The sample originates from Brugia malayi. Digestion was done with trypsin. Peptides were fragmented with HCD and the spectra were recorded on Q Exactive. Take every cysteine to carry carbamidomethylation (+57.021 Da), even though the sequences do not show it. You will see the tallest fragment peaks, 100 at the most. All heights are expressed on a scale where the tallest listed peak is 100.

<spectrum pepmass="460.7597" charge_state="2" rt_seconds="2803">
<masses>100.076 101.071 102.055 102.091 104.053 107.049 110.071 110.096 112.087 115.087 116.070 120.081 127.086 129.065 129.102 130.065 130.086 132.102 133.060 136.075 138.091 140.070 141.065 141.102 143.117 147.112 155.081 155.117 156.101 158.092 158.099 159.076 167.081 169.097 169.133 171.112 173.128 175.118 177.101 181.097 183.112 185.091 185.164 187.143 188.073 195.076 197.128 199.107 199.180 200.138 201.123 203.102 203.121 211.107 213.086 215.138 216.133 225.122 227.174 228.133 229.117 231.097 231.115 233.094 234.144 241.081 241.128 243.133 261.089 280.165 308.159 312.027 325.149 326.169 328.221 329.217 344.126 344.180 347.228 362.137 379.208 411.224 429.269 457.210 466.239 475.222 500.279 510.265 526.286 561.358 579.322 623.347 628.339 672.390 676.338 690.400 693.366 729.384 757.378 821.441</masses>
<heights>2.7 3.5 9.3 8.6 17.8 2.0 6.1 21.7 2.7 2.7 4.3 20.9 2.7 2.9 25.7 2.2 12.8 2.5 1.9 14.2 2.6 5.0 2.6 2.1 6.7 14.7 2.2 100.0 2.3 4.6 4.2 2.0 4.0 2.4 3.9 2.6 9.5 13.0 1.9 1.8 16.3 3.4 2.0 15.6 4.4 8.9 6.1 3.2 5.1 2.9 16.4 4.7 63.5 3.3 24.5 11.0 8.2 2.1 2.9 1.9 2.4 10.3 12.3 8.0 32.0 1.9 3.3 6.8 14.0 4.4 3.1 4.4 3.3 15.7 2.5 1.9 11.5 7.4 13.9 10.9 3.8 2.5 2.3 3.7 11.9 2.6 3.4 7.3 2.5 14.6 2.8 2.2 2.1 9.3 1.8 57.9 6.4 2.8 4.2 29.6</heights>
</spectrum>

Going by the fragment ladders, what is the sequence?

Converting the precursor at m/z 460.7597 (2+) to neutral mass gives 919.505 Da.

y series from the C-terminal end, starting value H2O + H+ (19.018):
y1 147.112: +128.094 = K
y2 234.144: +87.032 = S
y3 347.228: +113.084 = L/I
y5 561.358: +214.130 = a gap that could be L/I + T
y6 690.400: +129.042 = E
y7 821.441: +131.041 = M
Intact peptide (MH+) less the final y ion: 99.07 = V

So far the sequence reads VME(214.130 Da)LSK, with masses in place of the unread parts. L is written for L/I.

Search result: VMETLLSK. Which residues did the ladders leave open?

The gap of 214.130 is TL, calculated 214.132.
Peptide mass: 919.505 Da (calculated).

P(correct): 99%
Assignments:
- E immonium, 102.055
- M immonium, 104.053
- y1-H2O, 129.102
- y1-NH3, 130.086
- y1, 147.112
- a2, 203.121
- y2-H2O, 216.133
- b2, 231.115
- y2, 234.144
- ETL-H2O internal, 326.169
- TLL internal, 328.221
- y3-H2O, 329.217
- MET-H2O internal, 344.126
- ETL internal, 344.180
- y3, 347.228
- MET internal, 362.137
- y7²⁺, 411.224
- METL internal, 475.222
- y5, 561.358
- y6-H2O, 672.390
- y6, 690.400
- y7, 821.441